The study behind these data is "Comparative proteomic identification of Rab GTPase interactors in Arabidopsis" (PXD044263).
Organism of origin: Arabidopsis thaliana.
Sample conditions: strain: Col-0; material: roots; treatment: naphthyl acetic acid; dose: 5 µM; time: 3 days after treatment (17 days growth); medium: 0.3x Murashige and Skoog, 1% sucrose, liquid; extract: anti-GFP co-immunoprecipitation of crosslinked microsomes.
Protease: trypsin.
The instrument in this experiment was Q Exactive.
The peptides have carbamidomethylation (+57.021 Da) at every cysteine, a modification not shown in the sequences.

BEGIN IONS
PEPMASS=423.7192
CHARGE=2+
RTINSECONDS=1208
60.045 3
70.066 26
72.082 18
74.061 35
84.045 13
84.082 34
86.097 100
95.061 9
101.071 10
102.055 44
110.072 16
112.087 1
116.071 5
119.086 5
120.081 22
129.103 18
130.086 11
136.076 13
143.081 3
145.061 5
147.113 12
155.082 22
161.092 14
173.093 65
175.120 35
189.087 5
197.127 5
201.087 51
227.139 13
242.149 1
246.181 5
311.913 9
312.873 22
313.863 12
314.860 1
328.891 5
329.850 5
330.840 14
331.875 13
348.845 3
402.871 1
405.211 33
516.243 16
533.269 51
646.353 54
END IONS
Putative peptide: AEIQTER, 0.95
Monoisotopic mass: 845.4243 Da
Precursor mass error: -0.5 ppm
Stretches of unproven order: A1-E2, T5-E6
Annotated peaks: 74.061 imm T; 84.045 imm E-18; 86.097 imm L/I; 101.071 imm Q; 102.055 imm E; 112.087 imm R-17; 173.093 a2; 175.120 y1; 201.087 b2; 242.149 internal IQ; 405.211 y3; 516.243 y4-17; 533.269 y4; 646.353 y5